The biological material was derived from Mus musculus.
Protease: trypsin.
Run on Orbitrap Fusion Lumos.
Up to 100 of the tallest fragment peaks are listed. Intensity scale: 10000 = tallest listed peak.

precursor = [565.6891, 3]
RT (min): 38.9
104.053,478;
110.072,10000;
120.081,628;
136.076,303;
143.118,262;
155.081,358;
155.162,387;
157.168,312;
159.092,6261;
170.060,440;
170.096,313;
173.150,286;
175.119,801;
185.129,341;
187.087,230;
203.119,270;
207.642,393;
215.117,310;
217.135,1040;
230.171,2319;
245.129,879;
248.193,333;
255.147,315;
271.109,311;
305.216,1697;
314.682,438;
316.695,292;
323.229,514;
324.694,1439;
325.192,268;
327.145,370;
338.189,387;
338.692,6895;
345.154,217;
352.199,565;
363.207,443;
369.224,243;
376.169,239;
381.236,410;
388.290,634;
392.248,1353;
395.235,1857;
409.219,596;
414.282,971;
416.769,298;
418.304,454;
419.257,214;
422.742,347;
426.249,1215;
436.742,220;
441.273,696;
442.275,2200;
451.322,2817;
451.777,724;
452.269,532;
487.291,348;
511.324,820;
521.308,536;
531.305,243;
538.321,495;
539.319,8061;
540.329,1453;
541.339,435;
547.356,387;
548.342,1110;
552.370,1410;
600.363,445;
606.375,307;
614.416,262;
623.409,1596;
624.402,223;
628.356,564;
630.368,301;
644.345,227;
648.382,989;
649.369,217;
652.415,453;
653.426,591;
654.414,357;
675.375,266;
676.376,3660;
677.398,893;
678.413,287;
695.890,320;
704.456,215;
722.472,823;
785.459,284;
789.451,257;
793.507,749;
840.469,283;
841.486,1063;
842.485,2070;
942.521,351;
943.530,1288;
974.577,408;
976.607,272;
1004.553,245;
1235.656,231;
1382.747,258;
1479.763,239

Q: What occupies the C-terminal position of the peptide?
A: Lysine (K).

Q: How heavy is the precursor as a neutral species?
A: 1694.045 Da, i.e. (m/z − 1.00728) × 3.

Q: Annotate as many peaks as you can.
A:
- 451.322: y1
- 552.370: y2
- 623.409: y3
- 722.472: y4
- 793.507: y5
- 652.415: y9++
- 392.248: b1
- 539.319: b2
- 676.376: b3
- 338.692: b3++
- 395.235: b4++
- 451.777: b5++
- 487.291: b6++
- 606.375: y3-NH3
- 521.308: b2-H2O
- 511.324: a2
- 648.382: a3
- 185.129: int. LA
- 110.072: H immonium
- 120.081: F immonium
- 305.216: tag ion

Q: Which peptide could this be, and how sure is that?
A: {"(+304.21)-SFHILAVATK(+304.21)": 0.99}

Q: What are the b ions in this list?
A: b1, b2, b3, b4, b5 and b6.

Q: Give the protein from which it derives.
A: Nucleoporin SEH1 (Seh1l, Q8R2U0), residues 234 to 243.

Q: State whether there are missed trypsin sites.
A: No, none.

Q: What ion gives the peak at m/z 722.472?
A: It is y4 at m/z 722.472: the last 4 residues (VATK), charge 1+.